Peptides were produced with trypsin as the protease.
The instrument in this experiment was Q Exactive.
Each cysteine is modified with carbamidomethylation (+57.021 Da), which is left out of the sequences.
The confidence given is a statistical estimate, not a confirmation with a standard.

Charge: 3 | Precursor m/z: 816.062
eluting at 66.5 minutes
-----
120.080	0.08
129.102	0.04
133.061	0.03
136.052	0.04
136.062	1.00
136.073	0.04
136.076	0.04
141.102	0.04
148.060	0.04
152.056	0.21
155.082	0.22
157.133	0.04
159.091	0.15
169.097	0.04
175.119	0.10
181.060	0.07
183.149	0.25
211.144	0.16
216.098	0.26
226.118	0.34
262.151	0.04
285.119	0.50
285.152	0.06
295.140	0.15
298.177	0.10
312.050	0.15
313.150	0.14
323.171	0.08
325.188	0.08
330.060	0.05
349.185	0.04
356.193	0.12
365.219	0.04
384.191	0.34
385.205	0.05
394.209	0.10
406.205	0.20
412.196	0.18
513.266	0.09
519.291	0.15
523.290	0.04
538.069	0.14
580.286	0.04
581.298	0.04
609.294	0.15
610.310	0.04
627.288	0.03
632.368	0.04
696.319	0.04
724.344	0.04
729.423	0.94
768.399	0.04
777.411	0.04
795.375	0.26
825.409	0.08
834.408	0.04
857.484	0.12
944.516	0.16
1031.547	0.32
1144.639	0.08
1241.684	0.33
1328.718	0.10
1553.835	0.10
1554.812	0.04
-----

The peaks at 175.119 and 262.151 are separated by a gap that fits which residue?
The residue matching the gap of 87.032 is serine (S), residue mass 87.032.

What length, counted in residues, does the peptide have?
Number of residues: 24.

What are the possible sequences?
1. SQS(ph)VPGAWPGASPLSSQPLLGSSR (highly likely)
2. S(ph)QSVPGAWPGASPLSSQPLLGSSR (less likely)
The doubt is over which residue is modified.

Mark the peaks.
729.423 → y7
285.119 → b3-H3PO4
226.118 → int. QP
384.191 → b4-H3PO4
1241.684 → y12
1031.547 → y10
795.375 → b8-H3PO4
216.098 → b2
183.149 → int. PL-CO
155.082 → int. PG
406.205 → y4
412.196 → int. PGAW
211.144 → int. PL
944.516 → y9
519.291 → y5
159.091 → imm W
609.294 → b7-H3PO4
295.140 → int. SQP-H2O
313.150 → int. SQP
857.484 → y8
175.119 → y1
298.177 → int. SPL
1328.718 → y13
1553.835 → y16
513.266 → int. PLSSQ
325.188 → int. VPGA
1144.639 → y11
385.205 → int. SPLS
777.411 → y16^2
523.290 → int. PGASPL
349.185 → y3
632.368 → y6
365.219 → y7^2
262.151 → y2

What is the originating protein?
Tensin-1 (Tns1, E9Q0S6), residues 897 to 920.